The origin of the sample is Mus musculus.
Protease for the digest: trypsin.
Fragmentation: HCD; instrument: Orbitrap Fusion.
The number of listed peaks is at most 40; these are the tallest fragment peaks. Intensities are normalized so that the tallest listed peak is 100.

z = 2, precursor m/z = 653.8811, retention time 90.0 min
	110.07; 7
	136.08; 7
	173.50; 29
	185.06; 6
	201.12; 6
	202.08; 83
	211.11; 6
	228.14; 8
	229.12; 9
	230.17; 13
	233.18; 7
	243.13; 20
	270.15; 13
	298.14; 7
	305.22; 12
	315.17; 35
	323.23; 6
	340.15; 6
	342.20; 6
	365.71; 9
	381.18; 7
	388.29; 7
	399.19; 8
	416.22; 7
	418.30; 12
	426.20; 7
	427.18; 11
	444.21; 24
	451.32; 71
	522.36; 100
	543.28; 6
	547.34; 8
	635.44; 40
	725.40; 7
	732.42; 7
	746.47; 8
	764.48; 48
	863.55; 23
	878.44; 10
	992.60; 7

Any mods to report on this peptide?
Yes, specifically a TMTpro tag on K9.

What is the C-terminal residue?
Residue: lysine (K).

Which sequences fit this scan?
SNLEVEIAK[TMTpro]
ID confidence: 99%

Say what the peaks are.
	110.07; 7 ?
	136.08; 7 ?
	173.50; 29 ?
	185.06; 6 b2-17
	201.12; 6 internal EV-28
	202.08; 83 b2
	211.11; 6 internal EV-18
	228.14; 8 internal NL
	229.12; 9 internal EV
	230.17; 13 ?
	233.18; 7 ?
	243.13; 20 internal LE
	270.15; 13 ?
	298.14; 7 b3-17
	305.22; 12 cleaved tag
	315.17; 35 b3
	323.23; 6 ?
	340.15; 6 ?
	342.20; 6 internal LEV
	365.71; 9 ?
	381.18; 7 ?
	388.29; 7 ?
	399.19; 8 ?
	416.22; 7 a4
	418.30; 12 ?
	426.20; 7 b4-18
	427.18; 11 b4-17
	444.21; 24 b4
	451.32; 71 y1
	522.36; 100 y2
	543.28; 6 b5
	547.34; 8 ?
	635.44; 40 y3
	725.40; 7 ?
	732.42; 7 ?
	746.47; 8 y4-18
	764.48; 48 y4
	863.55; 23 y5
	878.44; 10 ?
	992.60; 7 y6

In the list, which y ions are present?
y1, y2, y3, y4, y5 and y6.

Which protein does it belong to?
CD2-associated protein (Cd2ap, Q9JLQ0), residues 621 to 629.